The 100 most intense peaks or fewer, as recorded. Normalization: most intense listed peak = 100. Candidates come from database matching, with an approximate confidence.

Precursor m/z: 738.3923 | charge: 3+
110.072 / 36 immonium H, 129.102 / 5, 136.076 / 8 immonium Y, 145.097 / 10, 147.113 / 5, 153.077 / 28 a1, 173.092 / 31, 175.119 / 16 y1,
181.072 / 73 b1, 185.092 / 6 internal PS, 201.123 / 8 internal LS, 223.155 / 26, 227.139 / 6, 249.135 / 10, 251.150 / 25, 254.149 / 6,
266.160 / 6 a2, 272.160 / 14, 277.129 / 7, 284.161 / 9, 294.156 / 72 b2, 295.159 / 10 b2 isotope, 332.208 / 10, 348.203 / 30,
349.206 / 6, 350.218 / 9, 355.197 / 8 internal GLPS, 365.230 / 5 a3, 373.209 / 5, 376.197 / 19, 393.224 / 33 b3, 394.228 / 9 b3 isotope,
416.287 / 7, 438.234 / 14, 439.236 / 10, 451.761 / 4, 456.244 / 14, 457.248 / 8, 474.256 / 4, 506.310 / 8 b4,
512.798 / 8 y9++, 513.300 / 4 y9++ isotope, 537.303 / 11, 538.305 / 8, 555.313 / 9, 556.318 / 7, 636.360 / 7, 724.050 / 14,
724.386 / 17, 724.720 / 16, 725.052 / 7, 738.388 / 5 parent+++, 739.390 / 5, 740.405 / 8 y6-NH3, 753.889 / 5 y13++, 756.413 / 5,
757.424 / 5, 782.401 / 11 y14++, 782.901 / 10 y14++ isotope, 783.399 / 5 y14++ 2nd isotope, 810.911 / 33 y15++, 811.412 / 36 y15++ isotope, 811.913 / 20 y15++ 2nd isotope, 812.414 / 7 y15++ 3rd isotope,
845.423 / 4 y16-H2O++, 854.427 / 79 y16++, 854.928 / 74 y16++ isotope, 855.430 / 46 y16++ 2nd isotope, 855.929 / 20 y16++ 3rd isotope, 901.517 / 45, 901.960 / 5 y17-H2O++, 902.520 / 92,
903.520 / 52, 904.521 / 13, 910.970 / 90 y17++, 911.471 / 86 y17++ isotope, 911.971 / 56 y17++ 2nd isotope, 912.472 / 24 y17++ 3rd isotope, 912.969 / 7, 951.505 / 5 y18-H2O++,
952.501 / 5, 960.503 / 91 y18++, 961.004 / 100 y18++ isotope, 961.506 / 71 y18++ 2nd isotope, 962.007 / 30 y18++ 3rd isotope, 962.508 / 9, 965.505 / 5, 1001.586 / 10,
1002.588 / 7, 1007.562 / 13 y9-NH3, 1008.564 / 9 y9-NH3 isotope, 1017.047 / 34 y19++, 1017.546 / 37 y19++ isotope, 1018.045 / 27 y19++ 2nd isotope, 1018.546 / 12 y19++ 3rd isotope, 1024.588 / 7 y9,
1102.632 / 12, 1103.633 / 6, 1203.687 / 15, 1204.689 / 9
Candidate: [Carbamyl]-HIVLSGGSTMYPGLPSRLER (confident)
Elemental formula: C96H157N29O29S | Mass error: +5.8 ppm | Source protein: Actin-related protein 2 (ACTR2, P61160) | Neutral mass: 2212.155 Da

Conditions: This one is from Homo sapiens. The sample: material: cell line; strain: KURAMOCHI. The peptides result from digestion with trypsin. Tandem mass spectra were obtained by HCD.